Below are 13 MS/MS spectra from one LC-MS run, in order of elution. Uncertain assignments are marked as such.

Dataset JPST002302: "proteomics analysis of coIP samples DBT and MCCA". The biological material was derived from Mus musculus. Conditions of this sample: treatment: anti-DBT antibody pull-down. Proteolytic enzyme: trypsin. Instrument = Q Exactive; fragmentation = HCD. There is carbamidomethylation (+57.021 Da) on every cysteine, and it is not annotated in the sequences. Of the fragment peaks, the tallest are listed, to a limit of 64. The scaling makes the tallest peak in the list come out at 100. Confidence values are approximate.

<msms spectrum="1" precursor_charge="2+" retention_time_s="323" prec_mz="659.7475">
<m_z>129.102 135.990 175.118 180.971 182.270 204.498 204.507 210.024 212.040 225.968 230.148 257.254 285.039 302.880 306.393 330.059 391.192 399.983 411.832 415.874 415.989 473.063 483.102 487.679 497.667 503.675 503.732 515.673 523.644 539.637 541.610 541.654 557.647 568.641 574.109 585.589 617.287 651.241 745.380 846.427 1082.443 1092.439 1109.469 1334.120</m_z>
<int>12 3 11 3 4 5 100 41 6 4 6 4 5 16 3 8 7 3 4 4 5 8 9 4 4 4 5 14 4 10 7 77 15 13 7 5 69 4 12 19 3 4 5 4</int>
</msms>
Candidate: no peptide assigned

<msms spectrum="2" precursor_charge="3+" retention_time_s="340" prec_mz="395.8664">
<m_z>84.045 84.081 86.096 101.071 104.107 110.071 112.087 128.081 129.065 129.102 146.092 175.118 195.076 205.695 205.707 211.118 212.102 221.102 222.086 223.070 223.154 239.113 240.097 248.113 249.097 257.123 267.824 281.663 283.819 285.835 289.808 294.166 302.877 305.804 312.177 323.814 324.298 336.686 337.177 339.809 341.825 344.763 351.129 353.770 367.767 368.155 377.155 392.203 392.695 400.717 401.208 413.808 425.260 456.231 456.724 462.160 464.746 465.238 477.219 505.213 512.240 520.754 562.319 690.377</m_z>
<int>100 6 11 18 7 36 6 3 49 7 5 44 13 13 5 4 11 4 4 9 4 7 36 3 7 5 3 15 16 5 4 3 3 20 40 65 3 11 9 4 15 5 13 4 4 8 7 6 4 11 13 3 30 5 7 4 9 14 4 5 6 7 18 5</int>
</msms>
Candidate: (-17.03)-QQQQQHLHR (99%)
Modifications: cyclisation to pyroglutamate on the N-terminus | Chemical formula: C49H76N20O15
Labelled peaks: a1+ at 84.045; Imm-L/I at 86.096; Imm-Q at 101.071; Imm-H at 110.071; Imm-R-NH3 at 112.087; y1+ at 175.118; a2+ at 212.102; b2-H2O+ at 222.086; b2-NH3+ at 223.070; b2+ at 240.097; int(QQ) at 257.123; y4++ at 281.663; y2-H2O+ at 294.166; y2+ at 312.177; y5-NH3++ at 337.177; b3-NH3+ at 351.129; b3+ at 368.155; y6-NH3++ at 401.208; y3+ at 425.260; y7-NH3++ at 465.238; y4+ at 562.319; y5+ at 690.377

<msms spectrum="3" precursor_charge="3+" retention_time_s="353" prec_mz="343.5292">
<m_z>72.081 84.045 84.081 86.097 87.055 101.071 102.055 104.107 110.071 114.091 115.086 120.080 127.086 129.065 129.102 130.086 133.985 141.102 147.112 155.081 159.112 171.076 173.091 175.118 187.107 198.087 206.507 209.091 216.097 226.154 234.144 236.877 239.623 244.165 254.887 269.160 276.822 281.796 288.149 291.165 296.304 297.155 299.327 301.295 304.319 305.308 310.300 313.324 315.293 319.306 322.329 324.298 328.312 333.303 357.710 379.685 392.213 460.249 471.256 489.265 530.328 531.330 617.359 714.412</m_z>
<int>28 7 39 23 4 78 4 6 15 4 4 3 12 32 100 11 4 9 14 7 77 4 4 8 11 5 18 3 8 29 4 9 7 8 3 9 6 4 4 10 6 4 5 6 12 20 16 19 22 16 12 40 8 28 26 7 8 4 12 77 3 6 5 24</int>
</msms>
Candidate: GASVPKPTGSK (99%)
Modifications: none | Chemical formula: C44H77N13O15
Labelled peaks: Imm-V at 72.081; Imm-K-NH3 at 84.081; a2+ at 101.071; b2+ at 129.065; y1-H2O+ at 129.102; y1-NH3+ at 130.086; y1+ at 147.112; b3-H2O+ at 198.087; b3+ at 216.097; y2+ at 234.144; y3+ at 291.165; b4-H2O+ at 297.155; y7++ at 357.710; y4+ at 392.213; y5-H2O+ at 471.256; y5+ at 489.265; y6+ at 617.359; y7+ at 714.412

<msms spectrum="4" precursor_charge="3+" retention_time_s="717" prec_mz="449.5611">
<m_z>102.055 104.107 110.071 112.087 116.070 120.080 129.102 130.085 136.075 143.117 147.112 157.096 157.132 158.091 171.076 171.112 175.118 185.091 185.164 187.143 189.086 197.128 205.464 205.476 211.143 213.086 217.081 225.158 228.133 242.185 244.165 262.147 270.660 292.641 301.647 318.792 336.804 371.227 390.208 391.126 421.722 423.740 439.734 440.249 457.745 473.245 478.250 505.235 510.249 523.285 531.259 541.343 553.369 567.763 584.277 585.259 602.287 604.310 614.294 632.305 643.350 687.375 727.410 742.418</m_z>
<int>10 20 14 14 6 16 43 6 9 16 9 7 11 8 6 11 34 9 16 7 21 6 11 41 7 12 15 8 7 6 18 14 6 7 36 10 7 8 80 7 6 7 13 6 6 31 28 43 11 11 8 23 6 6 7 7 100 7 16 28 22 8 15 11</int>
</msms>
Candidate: KLECTLPDGTGR (99%)
Modifications: only the fixed ones | Chemical formula: C55H95N17O20S
Labelled peaks: Imm-E at 102.055; Imm-R-NH3 at 112.087; y1-NH3+ at 158.091; y1+ at 175.118; b2-NH3+ at 225.158; b2+ at 242.185; y6-H2O++ at 292.641; y6++ at 301.647; b3+ at 371.227; y4+ at 390.208; int(ECT) at 391.126; b7++ at 421.722; y5+ at 505.235; b4+ at 531.259; y6-H2O+ at 584.277; y6-NH3+ at 585.259; y6+ at 602.287; a5+ at 604.310; b5-H2O+ at 614.294; b5+ at 632.305

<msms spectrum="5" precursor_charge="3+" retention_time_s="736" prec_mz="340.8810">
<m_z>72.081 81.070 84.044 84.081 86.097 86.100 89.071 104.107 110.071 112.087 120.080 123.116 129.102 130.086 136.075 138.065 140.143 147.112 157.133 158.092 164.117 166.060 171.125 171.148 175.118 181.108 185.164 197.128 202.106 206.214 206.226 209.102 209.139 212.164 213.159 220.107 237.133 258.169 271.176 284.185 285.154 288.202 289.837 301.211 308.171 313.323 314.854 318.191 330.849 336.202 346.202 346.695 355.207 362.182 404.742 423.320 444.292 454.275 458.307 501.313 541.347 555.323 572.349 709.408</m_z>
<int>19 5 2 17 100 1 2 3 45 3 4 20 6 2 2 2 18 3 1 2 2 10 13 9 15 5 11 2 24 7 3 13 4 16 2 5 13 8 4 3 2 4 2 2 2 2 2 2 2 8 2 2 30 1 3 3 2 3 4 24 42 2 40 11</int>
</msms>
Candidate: IVVHAGGVIR (99%)
Modifications: none | Chemical formula: C46H81N15O11
Labelled peaks: Imm-V at 72.081; Imm-L/I at 86.097; Imm-H at 110.071; Imm-R-NH3 at 112.087; y1-NH3+ at 158.092; y1+ at 175.118; int(HA-CO) at 181.108; a2+ at 185.164; int(HA) at 209.102; int(VH-CO) at 209.139; b2+ at 213.159; int(VH) at 237.133; y2-NH3+ at 271.176; int(AGGV) at 285.154; y2+ at 288.202; int(VHA) at 308.171; int(VVH) at 336.202; y7-NH3++ at 346.695; y7++ at 355.207; y8++ at 404.742; y4+ at 444.292; y9++ at 454.275; y5+ at 501.313; y6-NH3+ at 555.323; y6+ at 572.349; y7+ at 709.408

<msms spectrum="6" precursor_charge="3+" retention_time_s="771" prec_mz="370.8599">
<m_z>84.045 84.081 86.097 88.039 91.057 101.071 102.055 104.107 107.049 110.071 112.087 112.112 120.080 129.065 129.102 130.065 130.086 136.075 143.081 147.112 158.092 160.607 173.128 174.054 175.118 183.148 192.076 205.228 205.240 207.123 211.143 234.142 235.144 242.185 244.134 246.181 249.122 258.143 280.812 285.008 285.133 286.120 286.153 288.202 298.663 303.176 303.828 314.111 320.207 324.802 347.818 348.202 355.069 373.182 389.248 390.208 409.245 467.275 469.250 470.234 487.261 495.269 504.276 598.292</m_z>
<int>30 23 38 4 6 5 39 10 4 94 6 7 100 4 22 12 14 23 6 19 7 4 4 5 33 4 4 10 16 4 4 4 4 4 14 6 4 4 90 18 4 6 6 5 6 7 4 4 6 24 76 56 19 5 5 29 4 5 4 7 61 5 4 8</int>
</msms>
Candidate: DSVGKHSGAPR (30%)
Labelled peaks: Imm-K-NH3 at 84.081; a1+ at 88.039; Imm-H at 110.071; Imm-R-NH3 at 112.087; y1-NH3+ at 158.092; y1+ at 175.118; b5++ at 244.134; b5-H2O+ at 469.250; y5-NH3+ at 470.234; b5+ at 487.261

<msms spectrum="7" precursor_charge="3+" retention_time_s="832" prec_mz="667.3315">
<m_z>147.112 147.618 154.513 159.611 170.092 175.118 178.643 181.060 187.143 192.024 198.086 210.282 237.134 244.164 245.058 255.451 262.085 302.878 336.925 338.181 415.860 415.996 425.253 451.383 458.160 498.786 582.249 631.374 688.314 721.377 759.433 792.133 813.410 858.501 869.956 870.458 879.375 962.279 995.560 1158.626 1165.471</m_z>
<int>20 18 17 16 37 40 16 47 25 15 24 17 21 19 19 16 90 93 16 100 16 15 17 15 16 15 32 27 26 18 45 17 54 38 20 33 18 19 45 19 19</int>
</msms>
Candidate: NM(+15.99)IGQDSDKHVQITIER (90%)
Modifications: oxidation on M2 | Chemical formula: C82H138N26O30S
Labelled peaks: y1+ at 175.118; b2-CH4SO+ at 198.086; b2-NH3+ at 245.058; b2+ at 262.085; y5+ at 631.374; y6+ at 759.433; y14++ at 813.410; y7+ at 858.501; y15++ at 869.956; y15++ iso1 at 870.458; y8+ at 995.560

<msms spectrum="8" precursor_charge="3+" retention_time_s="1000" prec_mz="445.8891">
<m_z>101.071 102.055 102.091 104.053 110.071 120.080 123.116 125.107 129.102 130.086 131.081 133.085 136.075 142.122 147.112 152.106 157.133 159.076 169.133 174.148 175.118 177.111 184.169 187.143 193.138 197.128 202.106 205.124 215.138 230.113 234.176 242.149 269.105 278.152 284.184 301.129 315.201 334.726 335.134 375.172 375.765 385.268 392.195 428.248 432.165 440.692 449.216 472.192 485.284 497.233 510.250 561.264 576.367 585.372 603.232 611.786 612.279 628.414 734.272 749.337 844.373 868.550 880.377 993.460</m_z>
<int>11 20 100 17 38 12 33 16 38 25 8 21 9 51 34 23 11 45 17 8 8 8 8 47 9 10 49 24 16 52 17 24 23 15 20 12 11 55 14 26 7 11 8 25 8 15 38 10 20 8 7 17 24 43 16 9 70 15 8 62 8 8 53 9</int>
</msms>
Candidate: LTGAIMHYGNMK (99%)
Modifications: none | Chemical formula: C58H94N16O16S2
Labelled peaks: Imm-M at 104.053; Imm-H at 110.071; y1-H2O+ at 129.102; y1-NH3+ at 130.086; Imm-Y at 136.075; y1+ at 147.112; a2+ at 187.143; b2-H2O+ at 197.128; b2+ at 215.138; int(TGA) at 230.113; int(GAI) at 242.149; y2+ at 278.152; int(YGN) at 335.134; y6++ at 375.172; y3+ at 392.195; int(MHY) at 432.165; y7++ at 440.692; y4+ at 449.216; int(HYGN) at 472.192; y8++ at 497.233; y10++ at 561.264; y11++ at 611.786; y5+ at 612.279; y6+ at 749.337; y7+ at 880.377; y8+ at 993.460

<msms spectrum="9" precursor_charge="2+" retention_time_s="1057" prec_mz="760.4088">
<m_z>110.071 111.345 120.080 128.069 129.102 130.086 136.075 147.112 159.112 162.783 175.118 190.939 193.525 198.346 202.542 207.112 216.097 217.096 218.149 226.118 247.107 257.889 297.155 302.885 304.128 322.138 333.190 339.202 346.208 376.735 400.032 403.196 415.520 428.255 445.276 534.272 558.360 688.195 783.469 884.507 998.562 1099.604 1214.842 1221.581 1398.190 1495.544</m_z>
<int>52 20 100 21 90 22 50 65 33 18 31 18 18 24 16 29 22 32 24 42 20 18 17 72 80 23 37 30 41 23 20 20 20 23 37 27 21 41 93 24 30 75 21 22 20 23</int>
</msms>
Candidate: FSSVTNTPQIVQAK (99%)
Modifications: none | Chemical formula: C67H110N18O22
Labelled peaks: Imm-F at 120.080; y1-H2O+ at 129.102; y1-NH3+ at 130.086; y1+ at 147.112; a2+ at 207.112; int(TN) at 216.097; b2-H2O+ at 217.096; y2+ at 218.149; int(PQ) at 226.118; b3-H2O+ at 304.128; b3+ at 322.138; int(PQI) at 339.202; y3+ at 346.208; b4-H2O+ at 403.196; y4+ at 445.276; y5+ at 558.360; y7+ at 783.469; y8+ at 884.507; y9+ at 998.562; y10+ at 1099.604

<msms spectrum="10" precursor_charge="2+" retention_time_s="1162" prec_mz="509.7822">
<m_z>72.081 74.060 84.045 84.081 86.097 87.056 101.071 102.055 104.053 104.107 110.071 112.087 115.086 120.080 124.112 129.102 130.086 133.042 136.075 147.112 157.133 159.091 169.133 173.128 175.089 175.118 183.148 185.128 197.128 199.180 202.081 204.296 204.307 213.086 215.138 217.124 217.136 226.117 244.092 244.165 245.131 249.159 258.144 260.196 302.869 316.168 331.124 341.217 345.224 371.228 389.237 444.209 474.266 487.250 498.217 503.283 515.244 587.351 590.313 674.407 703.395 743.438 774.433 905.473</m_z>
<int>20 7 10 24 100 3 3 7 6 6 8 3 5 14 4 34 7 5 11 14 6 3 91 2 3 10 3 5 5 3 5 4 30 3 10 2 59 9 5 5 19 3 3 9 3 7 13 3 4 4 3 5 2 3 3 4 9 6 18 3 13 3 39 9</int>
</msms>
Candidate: LMALSNEIK (99%)
Modifications: none | Chemical formula: C44H79N11O14S
Labelled peaks: Imm-E-H2O at 84.045; Imm-K-NH3 at 84.081; Imm-L/I at 86.097; Imm-N at 87.056; Imm-E at 102.055; Imm-M at 104.053; y1-H2O+ at 129.102; y1-NH3+ at 130.086; y1+ at 147.112; int(AL-CO) at 157.133; int(AL) at 185.128; int(SN) at 202.081; a2+ at 217.136; int(NE) at 244.092; b2+ at 245.131; y2+ at 260.196; b3+ at 316.168; int(SNE) at 331.124; y3-H2O+ at 371.228; y3+ at 389.237; int(LSNE) at 444.209; y4+ at 503.283; y5+ at 590.313; y6+ at 703.395; y7+ at 774.433; y8+ at 905.473

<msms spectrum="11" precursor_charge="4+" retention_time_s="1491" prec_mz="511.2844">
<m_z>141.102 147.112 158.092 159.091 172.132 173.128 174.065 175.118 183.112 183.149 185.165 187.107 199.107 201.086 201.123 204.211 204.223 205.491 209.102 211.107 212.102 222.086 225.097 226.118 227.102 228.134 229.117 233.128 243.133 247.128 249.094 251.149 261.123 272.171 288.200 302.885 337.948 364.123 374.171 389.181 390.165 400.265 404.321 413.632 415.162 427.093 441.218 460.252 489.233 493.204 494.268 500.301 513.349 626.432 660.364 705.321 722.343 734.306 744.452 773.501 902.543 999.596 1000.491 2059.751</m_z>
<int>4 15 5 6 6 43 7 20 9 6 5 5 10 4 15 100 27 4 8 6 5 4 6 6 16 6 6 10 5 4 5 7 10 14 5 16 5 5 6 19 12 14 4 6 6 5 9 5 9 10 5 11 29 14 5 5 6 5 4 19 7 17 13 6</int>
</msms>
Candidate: LNEDHLLHAPEFIIKPR (99%)
Modifications: none | Chemical formula: C94H148N26O25
Labelled peaks: y1-NH3+ at 158.092; y1+ at 175.118; b2-NH3+ at 211.107; b2+ at 228.134; y2+ at 272.171; int(PEF) at 374.171; y3+ at 400.265; y8++ at 500.301; y4+ at 513.349; y5+ at 626.432; b6-NH3+ at 705.321; b6+ at 722.343; y6+ at 773.501; y7+ at 902.543; y8+ at 999.596

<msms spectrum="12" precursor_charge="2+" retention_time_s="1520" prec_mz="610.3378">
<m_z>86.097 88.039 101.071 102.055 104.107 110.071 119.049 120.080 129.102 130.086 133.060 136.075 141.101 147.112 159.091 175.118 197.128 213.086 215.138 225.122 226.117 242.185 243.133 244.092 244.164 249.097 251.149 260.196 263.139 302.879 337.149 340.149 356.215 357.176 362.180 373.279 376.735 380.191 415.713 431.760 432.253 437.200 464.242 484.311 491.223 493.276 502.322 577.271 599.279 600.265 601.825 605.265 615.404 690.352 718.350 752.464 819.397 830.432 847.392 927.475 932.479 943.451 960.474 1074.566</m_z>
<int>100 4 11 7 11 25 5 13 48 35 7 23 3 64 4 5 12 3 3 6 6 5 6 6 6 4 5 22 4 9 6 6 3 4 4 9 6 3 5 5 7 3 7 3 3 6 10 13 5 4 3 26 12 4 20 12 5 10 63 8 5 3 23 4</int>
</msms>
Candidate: (-17.03)-QLDQHLEILK (99%)
Modifications: cyclisation to pyroglutamate on the N-terminus | Chemical formula: C55H90N14O17
Labelled peaks: Imm-L/I at 86.097; Imm-D at 88.039; Imm-Q at 101.071; Imm-E at 102.055; Imm-H at 110.071; y1-H2O+ at 129.102; y1-NH3+ at 130.086; y1+ at 147.112; a2+ at 197.128; int(LE-CO) at 215.138; b2+ at 225.122; y2-H2O+ at 242.185; int(LE) at 243.133; int(DQ) at 244.092; int(HL) at 251.149; y2+ at 260.196; b3+ at 340.149; int(LEI) at 356.215; int(LDQ) at 357.176; int(HLE-H2O) at 362.180; y3+ at 373.279; y6++ at 376.735; int(HLE) at 380.191; y7-H2O++ at 431.760; y7-NH3++ at 432.253; y4-H2O+ at 484.311; int(HLEI) at 493.276; y4+ at 502.322; a5+ at 577.271; precursor-NH3++ at 601.825; b5+ at 605.265; y5+ at 615.404; a6+ at 690.352; b6+ at 718.350; y6+ at 752.464; a7+ at 819.397; b7+ at 847.392; a8+ at 932.479; b8-NH3+ at 943.451; b8+ at 960.474

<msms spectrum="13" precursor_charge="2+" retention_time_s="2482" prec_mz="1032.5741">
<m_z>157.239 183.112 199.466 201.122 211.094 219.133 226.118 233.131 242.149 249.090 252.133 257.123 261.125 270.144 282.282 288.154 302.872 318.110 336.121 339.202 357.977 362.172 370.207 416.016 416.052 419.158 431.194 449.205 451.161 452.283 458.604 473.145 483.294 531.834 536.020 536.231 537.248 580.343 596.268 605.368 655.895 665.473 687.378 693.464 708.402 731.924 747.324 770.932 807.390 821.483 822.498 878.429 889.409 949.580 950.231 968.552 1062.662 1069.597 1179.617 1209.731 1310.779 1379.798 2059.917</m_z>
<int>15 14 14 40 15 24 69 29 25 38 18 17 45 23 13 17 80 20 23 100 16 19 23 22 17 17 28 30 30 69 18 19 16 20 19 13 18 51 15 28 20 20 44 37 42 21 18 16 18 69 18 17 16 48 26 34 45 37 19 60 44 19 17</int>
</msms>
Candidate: KIPQILQQIFTSTM(+15.99)LSSI (90%)
Modifications: oxidation on M14 | Chemical formula: C93H158N22O28S
Labelled peaks: y2-H2O+ at 201.122; y2+ at 219.133; y3-H2O+ at 288.154; int(STM(+15.99)-H2O) at 318.110; int(STM(+15.99)) at 336.121; int(IPQ) at 339.202; int(TM(+15.99)L) at 362.172; int(LQQ) at 370.207; int(STM(+15.99)L) at 449.205; int(IPQI) at 452.283; int(QILQ) at 483.294; b9++ at 531.834; int(PQILQ) at 580.343; b10++ at 605.368; b11++ at 655.895; a6+ at 665.473; b6+ at 693.464; int(PQILQQ) at 708.402; b8+ at 949.580; b9+ at 1062.662; y11-CH4SO+ at 1179.617; b10+ at 1209.731; b11+ at 1310.779; b12-H2O+ at 1379.798